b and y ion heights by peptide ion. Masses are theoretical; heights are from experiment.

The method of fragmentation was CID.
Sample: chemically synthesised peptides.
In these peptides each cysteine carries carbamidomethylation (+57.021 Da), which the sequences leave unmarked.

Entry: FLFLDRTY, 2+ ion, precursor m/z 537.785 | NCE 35
182.081,3 (y1);
261.160,36 (b2);
283.129,3 (y2);
408.228,30 (b3);
439.230,5 (y3);
447.248,4 (b7^2);
464.250,2 (y7^2);
521.312,9 (b4);
554.257,25 (y4);
636.339,2 (b5);
667.341,29 (y5);
792.440,5 (b6);
814.409,100 (y6);
893.488,10 (b7);
927.493,2 (y7)

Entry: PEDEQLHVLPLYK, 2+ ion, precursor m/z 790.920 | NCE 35
227.103,2 (b2);
310.176,17 (y2);
342.130,11 (b3);
423.260,8 (y3);
425.190,3 (b7^2);
435.266,2 (y7^2);
471.172,8 (b4);
520.313,84 (y4);
531.267,3 (b9^2);
579.793,8 (b10^2);
599.231,10 (b5);
620.358,10 (y10^2);
633.397,43 (y5);
636.335,11 (b11^2);
677.872,44 (y11^2);
712.315,21 (b6);
717.867,27 (b12^2);
732.465,19 (y6);
742.393,11 (y12^2);
849.374,73 (b7);
869.524,48 (y7);
948.442,49 (b8);
982.608,19 (y8);
1061.526,100 (b9);
1110.667,11 (y9);
1158.579,3 (b10);
1239.710,6 (y10);
1271.663,16 (b11);
1354.737,5 (y11);
1434.726,11 (b12)

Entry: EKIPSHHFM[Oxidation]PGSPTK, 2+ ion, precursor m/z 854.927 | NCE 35
258.145,2 (b2);
345.213,11 (y3);
371.229,25 (b3);
415.219,1 (b7^2);
432.245,4 (y4);
468.282,1 (b4);
489.267,2 (y5);
555.314,2 (b5);
577.774,7 (y10^2);
586.320,40 (y6);
610.798,2 (b10^2);
621.290,2 (y11^2);
639.308,5 (b11^2);
669.817,100 (y12^2);
682.824,3 (b12^2);
692.373,7 (b6);
726.359,34 (y13^2);
733.355,10 (y7);
781.875,7 (b14^2);
790.406,19 (y14^2);
829.432,7 (b7);
880.423,11 (y8);
976.500,7 (b8);
1017.482,20 (y9);
1123.535,16 (b9);
1154.541,5 (y10);
1241.573,2 (y11);
1277.609,3 (b11);
1338.626,51 (y12);
1364.642,7 (b12)

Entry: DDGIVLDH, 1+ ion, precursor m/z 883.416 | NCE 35
271.104,13 (y2);
288.083,7 (b3);
384.188,46 (y3);
401.167,28 (b4);
483.256,31 (y4);
500.235,25 (b5);
596.340,7 (y5);
613.319,24 (b6);
653.362,100 (y6);
728.346,28 (b7);
768.389,39 (y7)

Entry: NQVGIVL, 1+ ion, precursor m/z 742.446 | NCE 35
243.109,6 (b2);
342.177,16 (b3);
399.199,15 (b4);
401.276,2 (y4);
500.344,23 (y5);
512.283,79 (b5);
611.351,100 (b6);
628.403,2 (y6)

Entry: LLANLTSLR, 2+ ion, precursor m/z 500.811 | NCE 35
175.119,2 (y1);
227.175,28 (b2);
288.203,7 (y2);
295.187,1 (y5^2);
298.213,7 (b3);
375.235,18 (y3);
387.727,4 (y7^2);
412.255,8 (b4);
444.269,7 (y8^2);
476.283,47 (y4);
525.340,13 (b5);
589.367,14 (y5);
626.387,5 (b6);
703.410,25 (y6);
713.419,2 (b7);
774.447,100 (y7);
826.503,2 (b8);
887.531,4 (y8)

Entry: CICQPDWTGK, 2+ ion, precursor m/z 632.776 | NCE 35
204.134,3 (y2);
274.122,21 (b2);
303.648,1 (y5^2);
305.182,11 (y3);
416.203,3 (y7^2);
434.153,24 (b3);
491.261,14 (y4);
496.219,12 (y8^2);
552.761,2 (y9^2);
562.211,26 (b4);
606.288,5 (y5);
703.341,100 (y6);
774.291,6 (b6);
831.400,22 (y7);
960.370,9 (b7);
991.430,86 (y8);
1061.418,7 (b8);
1118.439,2 (b9)

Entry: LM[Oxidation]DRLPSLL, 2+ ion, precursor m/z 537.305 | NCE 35
245.186,7 (y2);
261.127,3 (b2);
332.218,1 (y3);
371.699,3 (b6^2);
376.154,2 (b3);
415.215,17 (b7^2);
429.271,25 (y4);
471.758,100 (b8^2);
480.763,10 (y8^2);
645.339,30 (b5);
698.456,2 (y6);
742.392,3 (b6);
813.483,13 (y7);
829.424,21 (b7);
942.508,16 (b8);
960.518,1 (y8)

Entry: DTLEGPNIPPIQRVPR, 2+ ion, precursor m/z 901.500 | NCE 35
481.798,4 (y8^2);
538.340,2 (y9^2);
643.888,3 (y11^2);
672.399,67 (y12^2);
727.326,1 (b7);
736.920,2 (y13^2);
793.462,3 (y14^2);
840.410,4 (b8);
843.986,100 (y15^2);
865.537,3 (y7);
962.589,10 (y8);
1530.828,2 (b14)

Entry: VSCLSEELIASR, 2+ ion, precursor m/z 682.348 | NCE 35
262.151,24 (y2);
333.188,68 (y3);
347.138,9 (b3);
446.272,51 (y4);
460.222,15 (b4);
547.254,5 (b5);
559.356,26 (y5);
589.298,66 (y10^2);
632.814,12 (y11^2);
688.399,11 (y6);
805.340,10 (b7);
817.441,30 (y7);
904.473,100 (y8);
918.424,32 (b8);
1017.557,31 (y9);
1031.508,60 (b9);
1102.545,29 (b10);
1177.588,10 (y10);
1189.577,4 (b11);
1264.620,2 (y11)